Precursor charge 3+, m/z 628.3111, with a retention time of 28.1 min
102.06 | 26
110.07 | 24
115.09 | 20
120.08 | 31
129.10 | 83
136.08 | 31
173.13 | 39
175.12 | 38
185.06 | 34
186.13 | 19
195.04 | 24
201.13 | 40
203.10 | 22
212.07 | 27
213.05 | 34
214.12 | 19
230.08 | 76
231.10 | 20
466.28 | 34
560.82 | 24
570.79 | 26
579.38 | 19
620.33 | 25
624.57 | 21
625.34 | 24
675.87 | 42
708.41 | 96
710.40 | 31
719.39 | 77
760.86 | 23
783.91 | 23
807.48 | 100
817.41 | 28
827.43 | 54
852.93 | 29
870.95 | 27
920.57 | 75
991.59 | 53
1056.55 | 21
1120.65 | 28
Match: DNSESTEEALVEIYKR (prob. 99%)
Mods: none
Chemical formula: C79H127N21O32
Theoretical neutral mass: 1881.8956 Da
Explained intensity: 61%
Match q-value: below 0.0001
Source protein: DNA-directed RNA polymerase subunit beta (rpoB, A0A8S0VVU2)
Measured neutral mass: 1881.911 Da
Order not shown by the fragments: D1-N2, E12-I13, Y14-K15
Interpreted peaks: 102.06 -> immonium E; 136.08 -> immonium Y; 175.12 -> y1; 203.10 -> int TE-CO; 212.07 -> b2-H2O; 213.05 -> b2-NH3; 230.08 -> b2; 231.10 -> int TE; 466.28 -> y3; 560.82 -> y9^2+; 625.34 -> y10^2+; 675.87 -> y11^2+; 708.41 -> y5; 719.39 -> y12^2+; 783.91 -> y13^2+; 807.48 -> y6; 827.43 -> y14^2+; 920.57 -> y7; 991.59 -> y8; 1120.65 -> y9

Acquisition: The sample originates from Acididesulfobacillus acetoxydans. The sample: strain: DSM 29876; material: cells; medium: anoxic basal medium with glycerol and yeast extract; time: mid-exponential phase; treatment: sulfate as electron acceptor (20 mM sulfate). Cleavage enzyme: trypsin. Tandem mass spectra were obtained on Orbitrap Exploris 480 by means of HCD fragmentation.